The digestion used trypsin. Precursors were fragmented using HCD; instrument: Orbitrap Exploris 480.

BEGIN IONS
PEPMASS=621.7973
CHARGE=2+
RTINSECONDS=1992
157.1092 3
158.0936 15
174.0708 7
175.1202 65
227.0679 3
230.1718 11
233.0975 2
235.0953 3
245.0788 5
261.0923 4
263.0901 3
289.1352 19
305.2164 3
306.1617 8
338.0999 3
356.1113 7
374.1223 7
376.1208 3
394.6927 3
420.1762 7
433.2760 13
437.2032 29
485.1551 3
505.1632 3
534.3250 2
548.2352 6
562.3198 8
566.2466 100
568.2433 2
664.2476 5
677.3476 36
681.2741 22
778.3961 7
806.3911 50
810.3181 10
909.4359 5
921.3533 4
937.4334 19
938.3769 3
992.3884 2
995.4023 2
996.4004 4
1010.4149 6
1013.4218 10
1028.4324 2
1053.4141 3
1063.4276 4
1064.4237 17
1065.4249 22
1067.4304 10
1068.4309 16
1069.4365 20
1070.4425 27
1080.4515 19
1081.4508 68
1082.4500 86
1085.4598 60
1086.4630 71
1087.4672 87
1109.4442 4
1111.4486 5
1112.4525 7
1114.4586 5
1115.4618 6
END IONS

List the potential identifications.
{"[TMTpro]-QEDEMMR": 0.99}

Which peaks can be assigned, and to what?
157.1092 is y(1)-H2O, 158.0936 is y(1)-NH3, 175.1202 is y(1), 289.1352 is y(2)-NH3, 305.2164 is whole tag, 306.1617 is y(2), 356.1113 is EDE-H2O internal, 374.1223 is EDE internal, 376.1208 is DEM internal, 420.1762 is y(3)-NH3, 433.2760 is b(1), 437.2032 is y(3), 505.1632 is EDEM internal, 534.3250 is a(2), 548.2352 is y(4)-H2O, 562.3198 is b(2), 566.2466 is y(4), 664.2476 is y(5)-NH3, 677.3476 is b(3), 681.2741 is y(5), 778.3961 is a(4), 806.3911 is b(4), 810.3181 is y(6), 909.4359 is a(5), 937.4334 is b(5)

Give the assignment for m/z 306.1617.
The peak at m/z 306.1617 comes from y(2), that is, the last 2 residues (MR), charge 1+.